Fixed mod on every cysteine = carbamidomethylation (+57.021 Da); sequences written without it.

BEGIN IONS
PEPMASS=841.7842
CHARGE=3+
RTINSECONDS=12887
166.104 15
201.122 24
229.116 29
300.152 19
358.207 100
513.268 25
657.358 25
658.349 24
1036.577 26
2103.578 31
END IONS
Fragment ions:
ion	m/z
a2	201.122
b2	229.116
b3	300.152
y3	358.207
b6	513.268
y6	657.358
Putative peptide: DLAAAAIFEEVAYLLLYGELPNK
Estimated confidence: 60%
Precursor neutral mass: 2522.331 Da

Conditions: organism=Pseudomonas aeruginosa PAO1. Experimental condition: material: cells; medium: M9 minimal medium; time: 16 h (mid-log phase). Proteins were proteolysed with trypsin. Spectra from Q Exactive.